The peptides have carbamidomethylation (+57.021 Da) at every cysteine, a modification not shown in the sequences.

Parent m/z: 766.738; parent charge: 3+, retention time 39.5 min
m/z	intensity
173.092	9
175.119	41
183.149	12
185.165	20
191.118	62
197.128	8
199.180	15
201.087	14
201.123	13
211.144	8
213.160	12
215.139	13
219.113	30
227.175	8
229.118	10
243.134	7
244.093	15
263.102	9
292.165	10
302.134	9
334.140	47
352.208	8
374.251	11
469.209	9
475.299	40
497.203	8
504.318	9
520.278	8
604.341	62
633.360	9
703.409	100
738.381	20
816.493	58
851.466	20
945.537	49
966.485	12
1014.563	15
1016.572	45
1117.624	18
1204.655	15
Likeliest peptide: AFDYKLIDQSTAEIVETAKR, probability 0.99
Modifications: none; Formula: C102H164N26O34; Monoisotopic mass: 2297.1903 Da; Explained intensity: 93%; Cleavages seen: 16 of 19; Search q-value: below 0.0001; Protein match: Small ribosomal subunit protein uS10 (rpsJ, B6EPS4); Protein positions: 12-31; Species: Aliivibrio salmonicida; Observed mass: 2297.192 Da
Peak assignments:
173.092	9	int. TA
175.119	41	y1
183.149	12	?
185.165	20	int. IV-CO
191.118	62	a2
197.128	8	?
199.180	15	int. LI-CO
201.087	14	int. AE
201.123	13	int. ID-CO
211.144	8	?
213.160	12	int. IV
215.139	13	int. EI-CO
219.113	30	b2
227.175	8	int. LI
229.118	10	int. ID
243.134	7	int. EI
244.093	15	int. DQ
263.102	9	int. FD
292.165	10	int. YK
302.134	9	int. TAE
334.140	47	b3
352.208	8	y6²⁺
374.251	11	y3
469.209	9	a4
475.299	40	y4
497.203	8	b4
504.318	9	?
520.278	8	int. DYKL
604.341	62	y5
633.360	9	?
703.409	100	y6
738.381	20	b6
816.493	58	y7
851.466	20	b7
945.537	49	y8
966.485	12	b8
1014.563	15	?
1016.572	45	y9
1117.624	18	y10
1204.655	15	y11

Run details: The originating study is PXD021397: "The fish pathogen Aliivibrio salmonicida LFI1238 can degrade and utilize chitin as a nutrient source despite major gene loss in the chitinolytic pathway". Species: Aliivibrio salmonicida LFI1238. Sample details: strain: LFI1238; medium: minimal medium with 1% beta-chitin as sole carbon source; time: mid-exponential phase. Digestion was done with trypsin. Setup: Q Exactive, HCD.